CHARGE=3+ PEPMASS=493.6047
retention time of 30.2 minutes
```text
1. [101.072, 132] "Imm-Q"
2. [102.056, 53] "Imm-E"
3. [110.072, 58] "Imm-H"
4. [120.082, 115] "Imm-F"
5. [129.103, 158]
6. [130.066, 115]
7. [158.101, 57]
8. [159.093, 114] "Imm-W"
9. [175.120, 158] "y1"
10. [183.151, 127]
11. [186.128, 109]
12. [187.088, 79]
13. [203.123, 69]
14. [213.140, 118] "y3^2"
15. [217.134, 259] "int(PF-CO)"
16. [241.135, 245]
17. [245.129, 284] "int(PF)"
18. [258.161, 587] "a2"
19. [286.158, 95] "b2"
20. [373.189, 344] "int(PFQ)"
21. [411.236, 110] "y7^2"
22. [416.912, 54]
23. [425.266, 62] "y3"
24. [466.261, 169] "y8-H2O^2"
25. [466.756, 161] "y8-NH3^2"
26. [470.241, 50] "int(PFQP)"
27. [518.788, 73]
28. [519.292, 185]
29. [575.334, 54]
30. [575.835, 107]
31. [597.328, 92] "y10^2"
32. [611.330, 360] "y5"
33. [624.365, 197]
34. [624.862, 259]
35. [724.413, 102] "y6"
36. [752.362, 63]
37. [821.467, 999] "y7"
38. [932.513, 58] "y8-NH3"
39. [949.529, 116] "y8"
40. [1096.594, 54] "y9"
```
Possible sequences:
#1 WVPFQPLGEIHR 0.99
PTMs: none
Monoisotopic mass: 1477.7830 Da
Precursor error: +6.2 ppm
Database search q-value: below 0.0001
Observed mass: 1477.792 Da

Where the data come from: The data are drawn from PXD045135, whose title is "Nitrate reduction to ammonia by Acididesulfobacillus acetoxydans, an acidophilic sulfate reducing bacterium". Derived from Acididesulfobacillus acetoxydans. Recorded for this sample: strain: DSM 29876; material: cells; medium: anoxic basal medium with glycerol and yeast extract; time: mid-exponential phase; treatment: nitrate as electron acceptor (20 mM nitrate). Protein digestion was performed with trypsin. The peptide ions were fragmented by HCD; the mass spectrometer was Orbitrap Exploris 480.